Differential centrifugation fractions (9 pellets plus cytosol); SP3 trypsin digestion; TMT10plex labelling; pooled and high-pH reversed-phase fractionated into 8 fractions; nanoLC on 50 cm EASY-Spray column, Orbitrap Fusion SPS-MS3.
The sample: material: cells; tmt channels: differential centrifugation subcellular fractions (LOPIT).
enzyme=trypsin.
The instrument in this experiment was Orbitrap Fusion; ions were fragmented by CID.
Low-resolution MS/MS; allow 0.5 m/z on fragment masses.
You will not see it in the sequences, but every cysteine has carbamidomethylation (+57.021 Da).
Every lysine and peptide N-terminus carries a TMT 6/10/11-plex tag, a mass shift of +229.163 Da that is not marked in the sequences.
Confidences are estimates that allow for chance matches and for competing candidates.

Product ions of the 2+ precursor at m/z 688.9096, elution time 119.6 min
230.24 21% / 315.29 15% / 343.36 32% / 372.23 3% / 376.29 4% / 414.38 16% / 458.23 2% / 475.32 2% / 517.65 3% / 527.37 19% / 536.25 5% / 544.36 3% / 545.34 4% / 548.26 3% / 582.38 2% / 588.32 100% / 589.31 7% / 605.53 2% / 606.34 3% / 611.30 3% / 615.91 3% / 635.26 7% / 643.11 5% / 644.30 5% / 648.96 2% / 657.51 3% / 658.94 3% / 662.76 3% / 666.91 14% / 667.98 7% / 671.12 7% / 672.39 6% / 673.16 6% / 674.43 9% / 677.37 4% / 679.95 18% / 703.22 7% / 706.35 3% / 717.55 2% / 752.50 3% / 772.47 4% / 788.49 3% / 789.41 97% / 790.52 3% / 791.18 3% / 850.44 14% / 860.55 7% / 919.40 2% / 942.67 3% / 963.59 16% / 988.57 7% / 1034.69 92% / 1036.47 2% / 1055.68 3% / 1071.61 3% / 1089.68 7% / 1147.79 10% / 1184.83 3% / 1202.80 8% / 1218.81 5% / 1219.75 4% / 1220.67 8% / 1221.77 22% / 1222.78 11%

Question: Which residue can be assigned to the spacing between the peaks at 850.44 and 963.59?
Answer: With a residue mass of 113.08, leucine or isoleucine (L/I) matches the gap of 113.15.

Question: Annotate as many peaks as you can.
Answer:
y5 588.32
y7 850.44
y8 963.59
y9 1034.69
b1 343.36
b2 414.38
b3 527.37
b4 674.43
b5 789.41
b6 860.55
b7 988.57
b8 1089.68
b9 1202.80
y3-NH3 372.23
b8-H2O 1071.61
a1 315.29
p-H2O^2 679.95
y5+i 589.31
b5+i 790.52

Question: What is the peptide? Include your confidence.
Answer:
#1 LALFDAQTLR | 99%

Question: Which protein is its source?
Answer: FYVE-type domain-containing protein (PAPYR_6498, A0ABQ8UFA3), residues 2000 to 2009; the same sequence is also encoded elsewhere (other genes: 1).

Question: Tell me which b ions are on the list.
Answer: b1, b2, b3, b4, b5, b6, b7, b8 and b9.